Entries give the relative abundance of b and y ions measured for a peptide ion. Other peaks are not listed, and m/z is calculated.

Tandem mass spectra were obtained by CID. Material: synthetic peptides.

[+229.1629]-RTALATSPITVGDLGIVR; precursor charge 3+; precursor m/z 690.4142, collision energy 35
274.19 : 40 = y2; 279.68 : 20 = b3^2+; 336.71 : 30 = y6^2+; 365.22 : 40 = y7^2+; 371.74 : 80 = b5^2+
386.27 : 70 = b1; 387.27 : 40 = y3; 414.75 : 50 = y8^2+; 422.27 : 140 = b6^2+; 444.29 : 240 = y4
465.78 : 290 = b7^2+; 487.32 : 70 = b2; 514.31 : 220 = b8^2+; 521.82 : 40 = y10^2+; 557.38 : 949 = y5
558.36 : 250 = b3; 570.85 : 829 = b9^2+; 621.37 : 769 = b10^2+; 664.38 : 180 = y13^2+; 670.91 : 599 = b11^2+
671.44 : 869 = b4; 672.40 : 679 = y6; 699.42 : 150 = b12^2+; 699.90 : 90 = y14^2+; 729.43 : 999 = y7
742.48 : 170 = b5; 756.93 : 699 = b13^2+; 791.96 : 80 = y16^2+; 813.47 : 250 = b14^2+; 828.49 : 500 = y8
841.99 : 180 = b15^2+; 842.49 : 80 = y17^2+; 843.52 : 170 = b6; 898.53 : 200 = b16^2+; 929.54 : 679 = y9
930.56 : 619 = b7; 948.06 : 180 = b17^2+; 1027.61 : 20 = b8; 1042.63 : 130 = y10; 1139.68 : 200 = y11
1140.69 : 210 = b9; 1226.71 : 60 = y12; 1241.74 : 30 = b10

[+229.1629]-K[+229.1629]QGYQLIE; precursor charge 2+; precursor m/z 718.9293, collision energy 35
468.29 : 50 = b4^2+; 532.32 : 999 = b5^2+; 587.43 : 50 = b1; 588.86 : 819 = b6^2+; 645.40 : 889 = b7^2+
772.51 : 10 = b3; 935.57 : 40 = b4; 1063.63 : 40 = b5; 1176.71 : 20 = b6

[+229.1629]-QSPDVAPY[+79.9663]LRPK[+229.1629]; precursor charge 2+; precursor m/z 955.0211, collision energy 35
358.23 : 200 = b1; 376.28 : 170 = y1; 445.26 : 260 = b2; 473.33 : 150 = y2; 541.80 : 10 = y6^2+
542.31 : 70 = b3; 577.32 : 30 = y7^2+; 626.85 : 30 = y8^2+; 629.43 : 90 = y3; 657.34 : 999 = b4
684.37 : 40 = y9^2+; 718.86 : 50 = b10^2+; 732.89 : 80 = y10^2+; 742.51 : 50 = y4; 756.41 : 420 = b5
767.39 : 40 = b11^2+; 776.41 : 60 = y11^2+; 827.45 : 759 = b6; 924.50 : 350 = b7; 985.54 : 90 = y5
1082.60 : 599 = y6; 1153.63 : 390 = y7; 1167.53 : 20 = b8; 1252.70 : 639 = y8; 1280.61 : 60 = b9
1367.73 : 170 = y9; 1436.71 : 120 = b10; 1464.78 : 230 = y10; 1533.77 : 60 = b11; 1551.81 : 90 = y11